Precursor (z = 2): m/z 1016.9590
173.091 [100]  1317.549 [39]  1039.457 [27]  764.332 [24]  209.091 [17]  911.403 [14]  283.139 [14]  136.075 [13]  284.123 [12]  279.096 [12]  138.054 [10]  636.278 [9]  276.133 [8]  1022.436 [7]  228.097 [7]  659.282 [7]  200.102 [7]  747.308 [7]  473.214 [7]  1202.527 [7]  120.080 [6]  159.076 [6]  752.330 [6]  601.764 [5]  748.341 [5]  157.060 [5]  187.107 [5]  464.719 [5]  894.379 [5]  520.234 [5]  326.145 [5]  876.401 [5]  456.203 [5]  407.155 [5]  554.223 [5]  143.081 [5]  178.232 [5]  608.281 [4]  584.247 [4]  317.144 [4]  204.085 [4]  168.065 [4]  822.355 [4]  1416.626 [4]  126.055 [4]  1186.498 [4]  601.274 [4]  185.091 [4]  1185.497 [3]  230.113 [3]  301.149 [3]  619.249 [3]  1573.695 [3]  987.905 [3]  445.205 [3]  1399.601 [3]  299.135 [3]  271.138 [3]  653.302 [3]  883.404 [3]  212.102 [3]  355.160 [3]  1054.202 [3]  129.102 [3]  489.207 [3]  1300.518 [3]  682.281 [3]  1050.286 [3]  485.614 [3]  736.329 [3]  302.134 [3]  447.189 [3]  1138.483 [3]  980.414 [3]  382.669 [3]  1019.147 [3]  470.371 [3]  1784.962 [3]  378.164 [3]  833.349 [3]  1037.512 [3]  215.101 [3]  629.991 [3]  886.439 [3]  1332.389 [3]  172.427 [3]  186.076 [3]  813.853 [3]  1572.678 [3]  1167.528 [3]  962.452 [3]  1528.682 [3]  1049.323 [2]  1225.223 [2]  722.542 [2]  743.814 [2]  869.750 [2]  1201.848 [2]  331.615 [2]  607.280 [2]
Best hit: YPNNFQFQYDVSSAAQPG, 98%
Modified residues: none
Error: +3.5 ppm
Explained intensity: 67%
Backbone bonds with an ion: 10 of 17
Measured neutral mass: 2031.903 Da
Order not shown by the fragments: Y1-N4, S12-A15, P17-G18
Fragment assignments: 173.09 [y2+]; 301.15 [y3+]; 489.21 [b4+]; 636.28 [b5+]; 764.33 [b6+]; 911.40 [b7+]; 1039.46 [b8+]; 1202.53 [b9+]; 1317.55 [b10+]; 1416.63 [b11+]; 283.14 [y3-H2O+]; 284.12 [y3-NH3+]; 355.16 [y4-NH3+]; 619.25 [b5-NH3+]; 747.31 [b6-NH3+]; 894.38 [b7-NH3+]; 1022.44 [b8-NH3+]; 1185.50 [b9-NH3+]; 1300.52 [b10-NH3+]; 1399.60 [b11-NH3+]; 1572.68 [b13-H2O+]; 608.28 [a5+]; 883.40 [a7+]; 143.08 [internal AA]; 159.08 [internal SA]; 187.11 [internal VS]; 200.10 [internal AQ]; 212.10 [internal PN]; 215.10 [internal DV]; 230.11 [internal SAA]; 271.14 [internal AAQ]; 276.13 [internal FQ]; 279.10 [internal YD]; 302.13 [internal DVS]; 317.14 [internal SSAA]; 326.15 [internal PNN]; 378.16 [internal YDV]; 407.16 [internal QYD]; 473.21 [internal PNNF]; 554.22 [internal FQYD]; 601.27 [internal PNNFQ]; 748.34 [internal PNNFQF]; 120.08 [imm(F)]; 136.08 [imm(Y)]; 1186.50 [b9-NH3+ isotope]; 1573.70 [b13-H2O+ isotope]

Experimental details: Organism of origin: Homo sapiens. The sample: material: tumor tissue; clinical group: clear cell renal cell carcinoma; extract: HLA class II peptides (Tü39 and L243 immunoprecipitation). Take into account that no protease digestion was applied to these peptides. Fragmentation: HCD; instrument: LTQ Orbitrap.